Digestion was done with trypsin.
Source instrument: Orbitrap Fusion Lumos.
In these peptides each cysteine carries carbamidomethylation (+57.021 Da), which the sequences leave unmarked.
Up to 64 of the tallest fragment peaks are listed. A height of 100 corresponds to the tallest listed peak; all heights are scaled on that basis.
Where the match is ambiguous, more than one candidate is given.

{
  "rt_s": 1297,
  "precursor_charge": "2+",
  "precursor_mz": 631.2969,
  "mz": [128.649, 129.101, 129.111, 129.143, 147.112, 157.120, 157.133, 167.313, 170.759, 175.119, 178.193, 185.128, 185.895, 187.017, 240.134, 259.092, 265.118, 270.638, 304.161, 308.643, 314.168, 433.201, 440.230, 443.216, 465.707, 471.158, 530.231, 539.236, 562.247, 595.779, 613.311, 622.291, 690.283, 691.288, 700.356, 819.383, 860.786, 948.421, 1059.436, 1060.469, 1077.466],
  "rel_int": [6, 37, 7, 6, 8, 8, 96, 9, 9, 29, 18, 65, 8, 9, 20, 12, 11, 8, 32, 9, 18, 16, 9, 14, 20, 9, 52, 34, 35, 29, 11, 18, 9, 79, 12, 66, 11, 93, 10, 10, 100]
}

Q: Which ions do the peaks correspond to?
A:
175.119  y1
304.161  y2
433.201  y3
562.247  y4
691.288  y5
819.383  y6
948.421  y7
1077.466  y8
539.236  y8++
595.779  y9++
185.128  b2
314.168  b3
443.216  b4
700.356  b6
465.707  y7-H2O++
530.231  y8-H2O++
157.133  a2
622.291  p-H2O++
259.092  int. EE

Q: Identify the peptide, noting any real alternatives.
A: ALEEKEEEER
Confidence in the match: high

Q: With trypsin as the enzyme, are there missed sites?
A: 1 (after K5).

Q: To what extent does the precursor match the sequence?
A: Error in ppm: -3.3 (calculated m/z 631.2990).

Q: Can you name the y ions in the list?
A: y1, y2, y3, y4, y5, y6, y7, y8 and y9.